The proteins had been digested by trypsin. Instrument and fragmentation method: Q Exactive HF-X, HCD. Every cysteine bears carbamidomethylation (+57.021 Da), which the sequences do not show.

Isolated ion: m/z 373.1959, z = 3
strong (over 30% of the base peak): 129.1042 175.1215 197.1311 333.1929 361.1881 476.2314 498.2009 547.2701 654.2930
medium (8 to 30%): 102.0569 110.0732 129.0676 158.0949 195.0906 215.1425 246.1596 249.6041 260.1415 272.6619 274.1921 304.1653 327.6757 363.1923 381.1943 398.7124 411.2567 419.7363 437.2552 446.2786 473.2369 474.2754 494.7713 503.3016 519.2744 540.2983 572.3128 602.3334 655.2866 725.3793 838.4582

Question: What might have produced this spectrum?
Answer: EDDRVGISAR (99%)

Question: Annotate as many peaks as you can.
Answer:
* 102.0569 = a(1)+
* 158.0949 = y(1)-NH3+
* 175.1215 = y(1)+
* 246.1596 = y(2)+
* 249.6041 = b(4)-H2O++
* 333.1929 = y(3)+
* 437.2552 = y(8)++
* 446.2786 = y(4)+
* 494.7713 = y(9)++
* 498.2009 = b(4)-H2O+
* 503.3016 = y(5)+
* 654.2930 = b(6)-H2O+

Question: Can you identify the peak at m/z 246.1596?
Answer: At m/z 246.1596 the ion is y(2)+, which denotes the last 2 residues (AR), charge 1+.

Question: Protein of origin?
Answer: Cyclic-di-AMP phosphodiesterase (cdnD, A0A1D2KFL5, Brochothrix thermosphacta), residues 599 to 608.